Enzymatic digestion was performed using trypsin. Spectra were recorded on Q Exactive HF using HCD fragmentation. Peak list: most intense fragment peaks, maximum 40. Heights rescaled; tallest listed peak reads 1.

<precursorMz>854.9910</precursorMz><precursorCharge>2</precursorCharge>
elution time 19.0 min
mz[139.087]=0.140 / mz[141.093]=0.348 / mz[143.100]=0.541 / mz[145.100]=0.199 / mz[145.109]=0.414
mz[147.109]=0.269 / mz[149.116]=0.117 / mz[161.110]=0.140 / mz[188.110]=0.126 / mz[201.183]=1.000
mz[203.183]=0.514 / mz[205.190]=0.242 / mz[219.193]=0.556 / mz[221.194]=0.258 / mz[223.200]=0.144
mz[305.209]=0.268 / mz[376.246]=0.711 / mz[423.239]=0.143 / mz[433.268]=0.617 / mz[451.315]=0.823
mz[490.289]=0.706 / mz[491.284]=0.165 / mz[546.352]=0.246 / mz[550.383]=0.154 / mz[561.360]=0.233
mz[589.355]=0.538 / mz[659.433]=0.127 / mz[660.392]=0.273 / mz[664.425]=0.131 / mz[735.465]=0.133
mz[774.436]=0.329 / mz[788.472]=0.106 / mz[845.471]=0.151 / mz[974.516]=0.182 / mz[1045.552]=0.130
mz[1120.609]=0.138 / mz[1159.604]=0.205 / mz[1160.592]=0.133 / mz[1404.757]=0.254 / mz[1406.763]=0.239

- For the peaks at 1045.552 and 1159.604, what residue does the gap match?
  The separation is 114.052, consistent with asparagine (N) at residue mass 114.043.

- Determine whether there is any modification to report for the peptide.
  Yes, the peptide has an iTRAQ 8-plex tag on the N-terminus and an iTRAQ 8-plex tag on K11.

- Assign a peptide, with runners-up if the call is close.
  (+304.21)-ANVANAEANVK(+304.21) (0.99)

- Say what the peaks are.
  305.209: whole tag | 376.246: b1 | 451.315: y1 | 490.289: b2 | 550.383: y2 | 561.360: a3 | 589.355: b3 | 660.392: b4 | 664.425: y3 | 735.465: y4 | 774.436: b5 | 845.471: b6 | 974.516: b7 | 1045.552: b8 | 1120.609: y8 | 1159.604: b9

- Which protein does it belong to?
  Putative HlyD family secretion protein (MAE_40900, B0JR43), residues 145 to 155.

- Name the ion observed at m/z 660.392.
  m/z 660.392 is due to b4, that is, the first 4 residues (ANVA), charge 1+.

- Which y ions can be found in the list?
  y1, y2, y3, y4 and y8.